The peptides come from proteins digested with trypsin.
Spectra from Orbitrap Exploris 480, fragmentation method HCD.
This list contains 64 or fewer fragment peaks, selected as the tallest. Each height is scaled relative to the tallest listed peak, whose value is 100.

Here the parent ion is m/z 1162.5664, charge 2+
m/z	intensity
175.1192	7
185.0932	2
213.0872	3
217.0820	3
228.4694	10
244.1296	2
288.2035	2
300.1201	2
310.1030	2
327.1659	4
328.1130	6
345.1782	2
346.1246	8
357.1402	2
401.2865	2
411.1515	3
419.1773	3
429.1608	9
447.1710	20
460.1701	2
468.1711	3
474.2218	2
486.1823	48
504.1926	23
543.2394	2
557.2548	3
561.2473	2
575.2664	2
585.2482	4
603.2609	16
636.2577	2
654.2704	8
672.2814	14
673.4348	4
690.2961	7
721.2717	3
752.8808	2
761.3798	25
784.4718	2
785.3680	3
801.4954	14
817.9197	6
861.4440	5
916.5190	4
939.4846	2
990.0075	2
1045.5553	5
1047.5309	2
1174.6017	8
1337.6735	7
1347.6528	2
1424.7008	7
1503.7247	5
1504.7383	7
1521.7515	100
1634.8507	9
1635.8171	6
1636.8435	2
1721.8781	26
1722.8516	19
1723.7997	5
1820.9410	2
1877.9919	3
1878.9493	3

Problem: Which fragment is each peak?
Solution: 1521.75: y13 | 486.18: b5-H2O | 1721.88: y15 | 761.38: y13²⁺ | 504.19: b5 | 447.17: b4 | 603.26: b6 | 672.28: b7-H2O | 801.50: y7 | 1634.85: y14 | 429.16: b4-H2O | 1174.60: y10 | 346.12: b3 | 1504.74: y13-NH3 | 1424.70: y12 | 690.30: b7 | 1337.67: y11 | 175.12: y1 | 817.92: y14²⁺ | 328.11: b3-H2O | 1503.72: y13-H2O | 861.44: y15²⁺ | 1045.56: y9 | 916.52: y8 | 585.25: b6-H2O | 673.43: y6 | 217.08: int TD | 213.09: b2-H2O | 785.37: b8-H2O | 419.18: a4 | 721.27: int PSYEED | 401.29: y3 | 575.27: a6 | 244.13: int GVS | 1047.53: y19²⁺ | 288.20: y2 | 990.01: y18²⁺ | 1820.94: y16 | 939.48: y17²⁺ | 784.47: y7-NH3 | 345.18: int TGVS | 185.09: int PS

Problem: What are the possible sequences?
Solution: [+42.0106]-STDTGVSLPSYEEDQGSKLIR
Estimated confidence: almost certain

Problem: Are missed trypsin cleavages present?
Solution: 1 found, after K18.

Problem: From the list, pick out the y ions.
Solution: y1, y2, y3, y6, y7, y8, y9, y10, y11, y12, y13, y14, y15, y16, y17, y18 and y19.